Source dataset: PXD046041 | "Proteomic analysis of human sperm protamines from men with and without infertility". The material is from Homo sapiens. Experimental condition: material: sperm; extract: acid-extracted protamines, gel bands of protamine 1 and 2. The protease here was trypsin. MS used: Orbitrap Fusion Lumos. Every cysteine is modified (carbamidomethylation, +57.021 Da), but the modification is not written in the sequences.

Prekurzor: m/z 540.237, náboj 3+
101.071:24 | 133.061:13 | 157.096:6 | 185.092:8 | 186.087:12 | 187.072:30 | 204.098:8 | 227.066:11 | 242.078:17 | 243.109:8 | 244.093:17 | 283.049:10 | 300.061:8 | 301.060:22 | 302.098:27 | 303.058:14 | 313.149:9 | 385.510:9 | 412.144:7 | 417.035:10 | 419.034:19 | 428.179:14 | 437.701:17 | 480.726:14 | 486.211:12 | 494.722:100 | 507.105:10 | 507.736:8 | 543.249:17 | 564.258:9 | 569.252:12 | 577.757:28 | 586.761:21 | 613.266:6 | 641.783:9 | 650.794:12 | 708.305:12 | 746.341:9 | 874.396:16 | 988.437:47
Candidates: {"GGQAHHGTQNPSQDQG": "99%"}
Modifications: none | Elemental formula: C63H95N25O26 | Calculated monoisotopic mass: 1617.6880 Da | Bonds covered: 8 of 15 | Taxon: Homo sapiens | Neutral mass: 1617.689 Da | Cleavage: one end was not made by the enzyme
What each peak is:
m/z 101.071: immonium Q
m/z 157.096: internal-PS-CO
m/z 185.092: internal-PS
m/z 186.087: y2-H2O
m/z 187.072: y2-NH3
m/z 204.098: y2
m/z 243.109: b3
m/z 244.093: internal-QD
m/z 302.098: y3-NH3
m/z 313.149: internal-PSQ
m/z 428.179: internal-PSQD
m/z 437.701: b9 2+
m/z 486.211: b10-NH3 2+
m/z 494.722: b10 2+
m/z 543.249: b11 2+
m/z 577.757: b12-H2O 2+
m/z 586.761: b12 2+
m/z 641.783: b13-H2O 2+
m/z 650.794: b13 2+
m/z 708.305: b14 2+
m/z 746.341: b8
m/z 874.396: b9
m/z 988.437: b10